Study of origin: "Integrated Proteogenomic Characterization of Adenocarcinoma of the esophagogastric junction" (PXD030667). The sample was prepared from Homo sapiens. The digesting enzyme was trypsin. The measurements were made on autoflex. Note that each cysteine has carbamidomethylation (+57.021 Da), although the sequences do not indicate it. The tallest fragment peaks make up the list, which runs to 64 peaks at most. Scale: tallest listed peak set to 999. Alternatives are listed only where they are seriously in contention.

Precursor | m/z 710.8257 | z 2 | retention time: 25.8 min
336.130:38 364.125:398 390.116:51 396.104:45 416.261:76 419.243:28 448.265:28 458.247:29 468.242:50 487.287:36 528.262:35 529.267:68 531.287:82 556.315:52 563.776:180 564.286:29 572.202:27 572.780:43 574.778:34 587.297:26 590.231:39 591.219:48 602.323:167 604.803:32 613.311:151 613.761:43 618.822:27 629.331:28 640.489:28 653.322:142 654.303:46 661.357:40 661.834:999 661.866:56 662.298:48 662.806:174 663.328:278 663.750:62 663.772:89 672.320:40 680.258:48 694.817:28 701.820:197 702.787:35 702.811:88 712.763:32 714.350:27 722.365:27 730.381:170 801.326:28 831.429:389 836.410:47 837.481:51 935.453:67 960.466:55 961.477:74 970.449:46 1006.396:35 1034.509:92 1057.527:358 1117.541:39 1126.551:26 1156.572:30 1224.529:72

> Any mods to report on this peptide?
Yes, phosphorylation on S3.

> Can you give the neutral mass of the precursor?
By the relation M = (m/z − 1.00728) × 2, M is 1419.637 Da.

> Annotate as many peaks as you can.
ion	m/z
y3	416.261
y4	531.287
y5	602.323
y6	730.381
y7	831.429
y8	960.466
y9	1057.527
y9++	529.267
y10	1224.529
y11++	662.298
b3	364.125
y10-H3PO4	1126.551
y10-H3PO4++	563.776
y11-H3PO4++	613.311
b5-H2O	572.202
b7-H2O	801.326
a3	336.130
precursor-H3PO4++	661.834
precursor-H2O++	701.820

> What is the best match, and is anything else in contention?
- PVS[Phospho]PETQADLQR - very strong, 99%

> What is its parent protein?
NHS-like protein 3 (NHSL3, Q9P206), residues 927 to 938.

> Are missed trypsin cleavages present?
Missed sites: 0.